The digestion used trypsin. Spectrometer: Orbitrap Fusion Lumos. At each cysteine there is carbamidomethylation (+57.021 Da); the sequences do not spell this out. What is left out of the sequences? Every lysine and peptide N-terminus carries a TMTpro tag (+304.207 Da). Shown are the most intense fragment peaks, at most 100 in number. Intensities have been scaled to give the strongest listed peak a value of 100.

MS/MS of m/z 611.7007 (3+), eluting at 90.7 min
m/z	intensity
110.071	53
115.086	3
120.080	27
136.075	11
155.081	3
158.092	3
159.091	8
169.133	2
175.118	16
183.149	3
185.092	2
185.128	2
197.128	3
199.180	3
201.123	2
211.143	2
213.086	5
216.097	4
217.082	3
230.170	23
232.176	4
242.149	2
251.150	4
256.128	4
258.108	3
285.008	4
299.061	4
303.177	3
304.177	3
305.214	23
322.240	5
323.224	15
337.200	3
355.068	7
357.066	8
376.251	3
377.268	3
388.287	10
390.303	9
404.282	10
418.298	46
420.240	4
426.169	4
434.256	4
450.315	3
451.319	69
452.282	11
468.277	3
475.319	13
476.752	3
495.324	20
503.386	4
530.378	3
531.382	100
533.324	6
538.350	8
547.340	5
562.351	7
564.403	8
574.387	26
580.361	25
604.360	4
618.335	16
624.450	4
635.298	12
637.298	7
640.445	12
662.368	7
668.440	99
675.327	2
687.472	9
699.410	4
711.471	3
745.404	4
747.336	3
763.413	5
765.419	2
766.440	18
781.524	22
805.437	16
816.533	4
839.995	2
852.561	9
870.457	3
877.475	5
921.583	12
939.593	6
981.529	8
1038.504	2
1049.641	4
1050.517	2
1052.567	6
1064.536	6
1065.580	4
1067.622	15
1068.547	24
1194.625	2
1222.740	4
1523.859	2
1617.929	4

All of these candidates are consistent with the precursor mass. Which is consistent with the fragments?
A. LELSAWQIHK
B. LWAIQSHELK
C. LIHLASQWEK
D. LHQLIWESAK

Choose C, LIHLASQWEK. The b and y ion matches total 3 for A, 3 for B, 11 for C and 2 for D.

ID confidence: almost certain, 99%
Peak labels:
mz,ion
451.319,y1
580.361,y2
766.440,y3
981.529,y5
1052.567,y6
418.298,b1
531.382,b2
668.440,b3
781.524,b4
852.561,b5
939.593,b6
562.351,y2-H2O
877.475,y4-NH3
921.583,b6-H2O
1049.641,b7-H2O
390.303,a1
503.386,a2
640.445,a3
185.128,int LA
216.097,int SQ
251.150,int IH
110.071,imm H
159.091,imm W
305.214,intact tag